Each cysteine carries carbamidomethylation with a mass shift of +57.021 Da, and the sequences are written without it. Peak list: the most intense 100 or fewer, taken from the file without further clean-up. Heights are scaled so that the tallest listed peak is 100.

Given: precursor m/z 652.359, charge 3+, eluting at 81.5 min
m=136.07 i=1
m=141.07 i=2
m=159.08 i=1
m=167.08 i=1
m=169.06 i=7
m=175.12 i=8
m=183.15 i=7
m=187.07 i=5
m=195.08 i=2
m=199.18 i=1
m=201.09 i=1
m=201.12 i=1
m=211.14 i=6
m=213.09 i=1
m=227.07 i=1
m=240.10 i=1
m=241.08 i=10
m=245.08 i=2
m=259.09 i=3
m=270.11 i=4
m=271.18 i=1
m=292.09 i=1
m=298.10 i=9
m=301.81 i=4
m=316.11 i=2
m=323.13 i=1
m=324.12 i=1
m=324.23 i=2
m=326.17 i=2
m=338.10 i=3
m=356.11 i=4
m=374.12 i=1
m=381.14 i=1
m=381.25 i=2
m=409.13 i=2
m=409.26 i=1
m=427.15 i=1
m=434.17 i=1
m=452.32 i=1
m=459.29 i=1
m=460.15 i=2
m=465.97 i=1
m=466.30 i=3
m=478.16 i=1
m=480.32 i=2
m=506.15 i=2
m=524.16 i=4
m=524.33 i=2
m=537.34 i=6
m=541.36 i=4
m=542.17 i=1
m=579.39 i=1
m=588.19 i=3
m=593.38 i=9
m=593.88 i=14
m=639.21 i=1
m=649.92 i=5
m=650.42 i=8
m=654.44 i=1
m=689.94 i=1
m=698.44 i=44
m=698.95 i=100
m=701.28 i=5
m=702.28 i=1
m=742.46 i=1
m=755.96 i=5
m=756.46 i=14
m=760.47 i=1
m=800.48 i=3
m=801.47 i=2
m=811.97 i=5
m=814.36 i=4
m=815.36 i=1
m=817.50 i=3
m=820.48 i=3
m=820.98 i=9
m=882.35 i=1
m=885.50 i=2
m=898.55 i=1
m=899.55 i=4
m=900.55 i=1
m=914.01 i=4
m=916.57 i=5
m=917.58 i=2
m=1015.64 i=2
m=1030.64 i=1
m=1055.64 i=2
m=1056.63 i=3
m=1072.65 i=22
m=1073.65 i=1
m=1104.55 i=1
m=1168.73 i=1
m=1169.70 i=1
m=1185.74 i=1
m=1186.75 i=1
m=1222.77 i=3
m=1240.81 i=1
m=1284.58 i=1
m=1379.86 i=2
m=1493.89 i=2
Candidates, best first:
1. EGEEDPLLGVVYLPLRR (99%)
Elemental formula: C88H143N23O27 | Monoisotopic mass: 1954.0524 Da | Share of listed intensity explained: 40% | Bond coverage: 13 of 16 | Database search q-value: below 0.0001 | Species: Sordaria macrospora | Precursor neutral mass: 1954.055 Da
What each peak is: imm. Y (136.07) | a2 (159.08) | b2-H2O (169.06) | y1 (175.12) | b2 (187.07) | y4++ (271.18) | b3-H2O (298.10) | b3 (316.11) | int PLL (324.23) | int DPL (326.17) | int EED-H2O (356.11) | int EED (374.12) | int PLLG (381.25) | y6++ (409.26) | b4-H2O (427.15) | int PLLGV (480.32) | y4-NH3 (524.33) | y4 (541.36) | b5-H2O (542.17) | int PLLGVV (579.39) | y10++ (593.38) | y11++ (649.92) | y5 (654.44) | y12-NH3++ (689.94) | y12++ (698.44) | y13++ (755.96) | y6-NH3 (800.48) | y14-NH3++ (811.97) | y6 (817.50) | y14++ (820.48) | y7-NH3 (899.55) | y7-NH3 isotope (900.55) | y7 (916.57) | y8 (1015.64) | y9-NH3 (1055.64) | y9 (1072.65) | y9 isotope (1073.65) | y10-NH3 (1168.73) | y10 (1185.74) | y13-NH3 (1493.89)

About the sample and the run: The sample material stems from Sordaria macrospora. Conditions of this sample: strain: R19027 (wild type); genotype: wild type; genome: PRJNA391581; material: mycelium; time: 7 days; medium: BMM liquid medium; method: trypsin digestion, pH 8. The peptides come from proteins digested with trypsin.